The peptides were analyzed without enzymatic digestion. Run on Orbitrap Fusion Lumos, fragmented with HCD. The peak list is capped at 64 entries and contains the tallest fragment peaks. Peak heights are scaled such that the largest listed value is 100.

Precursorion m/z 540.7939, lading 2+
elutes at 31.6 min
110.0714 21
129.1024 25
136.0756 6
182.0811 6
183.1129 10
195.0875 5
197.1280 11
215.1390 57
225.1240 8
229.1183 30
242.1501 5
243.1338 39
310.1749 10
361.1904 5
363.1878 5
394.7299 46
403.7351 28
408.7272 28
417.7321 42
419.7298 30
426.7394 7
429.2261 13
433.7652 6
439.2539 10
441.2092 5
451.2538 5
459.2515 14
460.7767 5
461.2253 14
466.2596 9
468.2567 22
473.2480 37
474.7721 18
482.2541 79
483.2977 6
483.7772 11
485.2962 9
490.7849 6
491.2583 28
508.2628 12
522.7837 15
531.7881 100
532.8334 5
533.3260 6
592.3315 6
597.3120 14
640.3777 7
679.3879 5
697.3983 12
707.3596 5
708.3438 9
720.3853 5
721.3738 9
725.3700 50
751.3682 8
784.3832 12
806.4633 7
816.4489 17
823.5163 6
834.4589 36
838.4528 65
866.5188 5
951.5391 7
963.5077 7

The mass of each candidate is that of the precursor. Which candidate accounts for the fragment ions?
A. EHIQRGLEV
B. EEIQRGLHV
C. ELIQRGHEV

C: ELIQRGHEV. The b and y ions that match come to 7 for A, 3 for B and 14 for C.

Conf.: 99%
Annotated peaks: 441.2092 y(4), 597.3120 y(5), 725.3700 y(6), 363.1878 y(6)²⁺, 838.4528 y(7), 419.7298 y(7)²⁺, 951.5391 y(8), 243.1338 b(2), 640.3777 b(5), 697.3983 b(6), 834.4589 b(7), 417.7321 b(7)²⁺, 963.5077 b(8), 482.2541 b(8)²⁺, 229.1183 y(2)-H2O, 707.3596 y(6)-H2O, 708.3438 y(6)-NH3, 225.1240 b(2)-H2O, 679.3879 b(6)-H2O, 816.4489 b(7)-H2O, 408.7272 b(7)-H2O²⁺, 473.2480 b(8)-H2O²⁺, 215.1390 a(2), 806.4633 a(7), 531.7881 p-H2O²⁺, 195.0875 internal GH, 242.1501 internal IQ, 110.0714 imm(H)